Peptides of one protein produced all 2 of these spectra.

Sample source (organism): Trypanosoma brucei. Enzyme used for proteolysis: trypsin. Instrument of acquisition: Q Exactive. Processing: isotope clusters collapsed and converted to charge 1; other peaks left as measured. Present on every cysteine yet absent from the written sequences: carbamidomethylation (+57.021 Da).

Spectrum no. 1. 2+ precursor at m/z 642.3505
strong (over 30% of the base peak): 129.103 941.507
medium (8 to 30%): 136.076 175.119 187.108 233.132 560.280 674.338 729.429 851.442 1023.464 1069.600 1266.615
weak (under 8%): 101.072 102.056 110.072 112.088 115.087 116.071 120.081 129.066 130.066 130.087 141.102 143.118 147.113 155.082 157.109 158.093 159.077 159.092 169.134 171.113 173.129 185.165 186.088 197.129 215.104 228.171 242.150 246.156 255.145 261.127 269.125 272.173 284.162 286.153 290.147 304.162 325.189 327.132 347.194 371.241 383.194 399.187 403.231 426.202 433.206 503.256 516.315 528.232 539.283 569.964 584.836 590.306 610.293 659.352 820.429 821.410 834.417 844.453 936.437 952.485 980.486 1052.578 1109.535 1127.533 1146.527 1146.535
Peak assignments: 175.119 -> y1, 290.147 -> y2, 403.231 -> y3, 516.315 -> y4, 729.429 -> y6, 844.453 -> y7, 941.507 -> y8, 1069.600 -> y9, 584.836 -> y10^2, 215.104 -> b2, 157.109 -> y1-H2O, 158.093 -> y1-NH3, 1052.578 -> y9-NH3, 325.189 -> b3-H2O, 187.108 -> a2, 327.132 -> PDN internal, 426.202 -> PDNV internal, 539.283 -> PDNVL internal, 112.088 -> imm. R-NH3
Peptide: DVKPDNVLIDR
How sure: 99%

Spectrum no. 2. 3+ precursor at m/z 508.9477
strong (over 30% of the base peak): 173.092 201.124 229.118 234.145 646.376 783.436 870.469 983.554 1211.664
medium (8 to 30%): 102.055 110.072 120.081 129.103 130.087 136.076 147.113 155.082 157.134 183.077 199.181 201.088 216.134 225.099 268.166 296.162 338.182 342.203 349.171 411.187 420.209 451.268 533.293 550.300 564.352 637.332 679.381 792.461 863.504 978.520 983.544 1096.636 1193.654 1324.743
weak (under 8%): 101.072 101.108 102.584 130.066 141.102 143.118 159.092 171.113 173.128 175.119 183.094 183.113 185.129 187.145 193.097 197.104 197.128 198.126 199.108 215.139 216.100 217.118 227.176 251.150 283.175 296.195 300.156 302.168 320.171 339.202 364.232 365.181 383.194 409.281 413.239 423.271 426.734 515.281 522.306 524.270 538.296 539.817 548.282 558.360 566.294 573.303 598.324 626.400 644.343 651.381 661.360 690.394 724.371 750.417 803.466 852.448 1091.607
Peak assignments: 147.113 -> y1, 234.145 -> y2, 349.171 -> y3, 420.209 -> y4, 533.293 -> y5, 646.376 -> y6, 783.436 -> y7, 870.469 -> y8, 983.554 -> y9, 1096.636 -> y10, 1211.664 -> y11, 1324.743 -> y12, 201.088 -> b2, 129.103 -> y1-H2O, 130.087 -> y1-NH3, 216.134 -> y2-H2O, 217.118 -> y2-NH3, 515.281 -> y5-H2O, 426.734 -> y8-H2O^2, 539.817 -> y10-H2O^2, 1193.654 -> y11-H2O, 183.077 -> b2-H2O, 296.162 -> b3-H2O, 411.187 -> b4-H2O, 524.270 -> b5-H2O, 102.055 -> a1, 173.092 -> a2, 157.134 -> AI-CO internal, 173.128 -> IS-CO internal, 183.113 -> IS-H2O internal, 185.129 -> AI internal, 197.104 -> SH-CO internal, 199.181 -> LI-CO internal, 201.124 -> IS internal, 225.099 -> SH internal, 227.176 -> LI internal, 229.118 -> ID internal, 251.150 -> HL internal, 300.156 -> AID internal, 320.171 -> ISH-H2O internal, 338.182 -> ISH internal, 342.203 -> IDL internal, 364.232 -> HLI internal, 413.239 -> AIDL internal, 451.268 -> LISH internal, 101.108 -> imm. K, 110.072 -> imm. H
Peptide: EAIDLISHLIADSK
How sure: 99%

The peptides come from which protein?
non-specific serine/threonine protein kinase (Tb10.70.2260, Q38BA7).

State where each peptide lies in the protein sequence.
DVKPDNVLIDR (218-228), EAIDLISHLIADSK (356-369).

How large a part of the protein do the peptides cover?
25 of 470 residues; coverage 5%.